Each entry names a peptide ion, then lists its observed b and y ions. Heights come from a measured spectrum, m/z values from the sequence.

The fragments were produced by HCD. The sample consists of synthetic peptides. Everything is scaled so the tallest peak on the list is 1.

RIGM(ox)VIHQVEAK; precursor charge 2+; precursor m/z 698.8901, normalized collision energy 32
- 147.113 | 0.165 y1
- 218.150 | 0.510 y2
- 347.193 | 0.294 y3
- 356.193 | 0.105 y6^2
- 412.234 | 0.270 b7^2
- 412.735 | 0.145 y7^2
- 446.261 | 0.273 y4
- 462.269 | 0.093 y8^2
- 476.263 | 1.000 b8^2
- 525.797 | 0.382 b9^2
- 573.318 | 0.084 b5
- 574.320 | 0.105 y5
- 590.319 | 0.917 b10^2
- 625.837 | 0.276 b11^2
- 686.402 | 0.208 b6
- 711.378 | 0.136 y6
- 823.461 | 0.354 b7
- 824.462 | 0.114 y7
- 951.519 | 0.143 b8
- 1050.588 | 0.088 b9
- 1179.630 | 0.165 b10

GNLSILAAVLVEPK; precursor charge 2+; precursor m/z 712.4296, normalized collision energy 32
- 147.113 | 0.040 y1
- 172.072 | 0.563 b2
- 244.166 | 0.509 y2
- 285.156 | 0.276 b3
- 372.188 | 0.156 b4
- 373.208 | 0.171 y3
- 472.277 | 0.181 y4
- 485.272 | 0.078 b5
- 570.355 | 0.020 y11^2
- 585.361 | 0.223 y5
- 598.356 | 0.052 b6
- 669.393 | 0.031 b7
- 684.429 | 0.216 y6
- 740.430 | 0.037 b8
- 755.466 | 0.402 y7
- 826.503 | 0.742 y8
- 839.499 | 0.043 b9
- 939.587 | 1.000 y9
- 952.583 | 0.020 b10
- 1052.671 | 0.319 y10
- 1139.703 | 0.433 y11
- 1252.787 | 0.037 y12

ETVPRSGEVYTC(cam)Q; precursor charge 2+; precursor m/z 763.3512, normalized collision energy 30
- 147.076 | 0.458 y1
- 231.098 | 0.102 b2
- 307.107 | 1.000 y2
- 330.166 | 0.015 b3
- 364.190 | 0.011 b7^2
- 408.155 | 0.327 y3
- 428.712 | 0.008 b8^2
- 478.246 | 0.024 b9^2
- 559.777 | 0.023 b10^2
- 571.218 | 0.112 y4
- 583.320 | 0.031 b5
- 598.772 | 0.073 y10^2
- 610.301 | 0.042 b11^2
- 648.306 | 0.008 y11^2
- 670.286 | 0.009 y5
- 670.352 | 0.009 b6
- 690.317 | 0.011 b12^2
- 727.373 | 0.031 b7
- 856.416 | 0.267 b8
- 955.484 | 0.428 b9
- 1099.484 | 0.014 y9
- 1118.548 | 0.475 b10
- 1196.536 | 0.343 y10
- 1219.595 | 0.391 b11
- 1295.605 | 0.029 y11
- 1379.626 | 0.136 b12

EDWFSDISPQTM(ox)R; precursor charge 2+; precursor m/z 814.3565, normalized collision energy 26
- 175.119 | 0.044 y1
- 245.077 | 0.096 b2
- 322.154 | 0.030 y2
- 423.202 | 0.078 y3
- 431.156 | 0.456 b3
- 551.261 | 0.025 y4
- 578.225 | 0.091 b4
- 599.282 | 0.029 y10^2
- 648.313 | 0.711 y5
- 665.257 | 0.057 b5
- 692.322 | 0.065 y11^2
- 735.345 | 1.000 y6
- 780.284 | 0.128 b6
- 848.429 | 0.263 y7
- 893.368 | 0.104 b7
- 963.456 | 0.305 y8
- 980.400 | 0.065 b8
- 1050.488 | 0.710 y9
- 1077.452 | 0.006 b9
- 1197.557 | 0.282 y10
- 1383.636 | 0.013 y11